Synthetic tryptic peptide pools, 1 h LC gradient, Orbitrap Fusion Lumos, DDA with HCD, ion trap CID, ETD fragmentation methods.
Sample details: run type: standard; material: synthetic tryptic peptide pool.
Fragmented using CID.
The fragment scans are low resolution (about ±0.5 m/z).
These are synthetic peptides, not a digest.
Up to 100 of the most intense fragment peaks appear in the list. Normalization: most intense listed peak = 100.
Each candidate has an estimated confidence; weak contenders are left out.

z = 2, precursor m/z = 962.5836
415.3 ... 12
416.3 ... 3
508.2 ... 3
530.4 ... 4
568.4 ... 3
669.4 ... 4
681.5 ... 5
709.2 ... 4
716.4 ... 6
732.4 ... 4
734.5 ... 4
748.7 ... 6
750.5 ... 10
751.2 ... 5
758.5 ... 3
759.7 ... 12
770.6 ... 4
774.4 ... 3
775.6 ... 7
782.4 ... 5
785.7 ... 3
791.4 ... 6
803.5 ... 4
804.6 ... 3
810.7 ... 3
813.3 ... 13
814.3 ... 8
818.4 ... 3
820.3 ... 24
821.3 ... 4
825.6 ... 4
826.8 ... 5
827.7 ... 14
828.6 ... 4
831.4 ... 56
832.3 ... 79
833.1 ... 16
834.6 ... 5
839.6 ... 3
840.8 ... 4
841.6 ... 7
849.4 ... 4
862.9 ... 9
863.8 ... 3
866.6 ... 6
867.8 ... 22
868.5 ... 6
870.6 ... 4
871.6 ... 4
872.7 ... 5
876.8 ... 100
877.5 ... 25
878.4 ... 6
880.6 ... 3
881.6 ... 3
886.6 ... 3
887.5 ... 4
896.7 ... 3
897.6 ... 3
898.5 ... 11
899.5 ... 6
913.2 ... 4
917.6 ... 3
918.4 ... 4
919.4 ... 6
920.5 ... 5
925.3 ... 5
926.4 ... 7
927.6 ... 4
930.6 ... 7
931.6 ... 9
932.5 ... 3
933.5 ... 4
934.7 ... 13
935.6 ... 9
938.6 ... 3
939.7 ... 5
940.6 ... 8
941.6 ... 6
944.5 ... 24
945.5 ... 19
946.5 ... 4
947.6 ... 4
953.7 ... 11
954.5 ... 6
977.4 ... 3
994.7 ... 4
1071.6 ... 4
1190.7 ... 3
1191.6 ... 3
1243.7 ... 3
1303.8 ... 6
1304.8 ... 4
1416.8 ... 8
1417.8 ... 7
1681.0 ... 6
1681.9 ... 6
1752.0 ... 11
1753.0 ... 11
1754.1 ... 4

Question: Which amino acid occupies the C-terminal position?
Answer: Glycine, G.

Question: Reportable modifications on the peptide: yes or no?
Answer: No reportable modification.

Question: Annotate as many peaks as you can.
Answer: y5 at 508.2, b5 at 568.4, b6 at 681.5, y7-H2O at 716.4, b14^2 at 759.7, b8-NH3 at 849.4, b8 at 866.6, b16^2 at 876.8, y9 at 930.6, precursor-H2O^2 at 953.7, b9-NH3 at 977.4, b9 at 994.7, b11 at 1190.7, y12 at 1243.7, b12 at 1303.8, b12 13C at 1304.8, b13 at 1416.8, b13 13C at 1417.8, b15 at 1681.0, b15 13C at 1681.9, b16 at 1752.0, b16 13C at 1753.0

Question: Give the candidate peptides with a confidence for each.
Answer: {"LVILEIGQKPVILTYAPG": "99%"}

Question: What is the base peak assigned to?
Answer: The ion b16^2 accounts for m/z 876.8: the first 16 residues (LVILEIGQKPVILTYA), charge 2+.